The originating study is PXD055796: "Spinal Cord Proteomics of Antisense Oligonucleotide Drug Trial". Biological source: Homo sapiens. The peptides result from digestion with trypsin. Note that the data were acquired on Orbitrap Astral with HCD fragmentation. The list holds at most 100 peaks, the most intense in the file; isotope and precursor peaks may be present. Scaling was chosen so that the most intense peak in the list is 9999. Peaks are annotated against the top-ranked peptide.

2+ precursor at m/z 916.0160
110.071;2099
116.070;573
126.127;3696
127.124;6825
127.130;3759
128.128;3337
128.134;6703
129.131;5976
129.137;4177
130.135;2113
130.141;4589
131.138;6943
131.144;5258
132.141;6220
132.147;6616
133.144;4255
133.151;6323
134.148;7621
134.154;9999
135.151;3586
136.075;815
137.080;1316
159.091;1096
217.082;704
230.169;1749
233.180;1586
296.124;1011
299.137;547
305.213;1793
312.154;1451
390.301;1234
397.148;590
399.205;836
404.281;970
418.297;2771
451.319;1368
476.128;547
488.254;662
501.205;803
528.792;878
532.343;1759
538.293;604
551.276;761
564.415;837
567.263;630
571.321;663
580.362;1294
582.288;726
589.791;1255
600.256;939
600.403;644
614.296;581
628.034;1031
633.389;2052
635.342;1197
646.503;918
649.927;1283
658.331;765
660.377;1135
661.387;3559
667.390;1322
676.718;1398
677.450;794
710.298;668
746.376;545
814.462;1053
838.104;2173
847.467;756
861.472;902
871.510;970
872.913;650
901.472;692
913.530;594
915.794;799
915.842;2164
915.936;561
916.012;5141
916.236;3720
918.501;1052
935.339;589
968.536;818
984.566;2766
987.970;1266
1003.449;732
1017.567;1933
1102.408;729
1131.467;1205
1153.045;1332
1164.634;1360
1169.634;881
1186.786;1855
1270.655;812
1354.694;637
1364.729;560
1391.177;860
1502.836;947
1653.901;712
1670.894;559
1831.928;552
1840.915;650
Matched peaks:
451.319	y1
580.362	y2
667.390	y3
814.462	y4
913.530	y5
984.566	y6
418.297	b1
532.343	b2
661.387	b3
847.467	b4
918.501	b5
1017.567	b6
1164.634	b7
901.472	b5-NH3
390.301	a1
633.389	a3
916.012	prec(2+)
501.205	internal NEWA
159.091	immonium W
305.213	whole tag
126.127	reporter ion
127.124	reporter ion
127.130	reporter ion
128.128	reporter ion
128.134	reporter ion
129.131	reporter ion
129.137	reporter ion
130.135	reporter ion
130.141	reporter ion
131.138	reporter ion
131.144	reporter ion
132.141	reporter ion
132.147	reporter ion
133.144	reporter ion
133.151	reporter ion
134.148	reporter ion
134.154	reporter ion
135.151	reporter ion
Hits: {"(+304.21)-LNEWAVFSEK(+304.21)": 0.99}
Mods: a TMTpro tag on the N-terminus and a TMTpro tag on K10; Chemical formula: C73[13C]14H133N15[15N]4O23; Mass error: +0.1 ppm; Explained intensity: 68%; Cleavages seen: 9 of 9; Source protein: Nesprin-1 (SYNE1, Q8NF91); Residues: 7779-7788; Organism: Homo sapiens; Order not shown by the fragments: none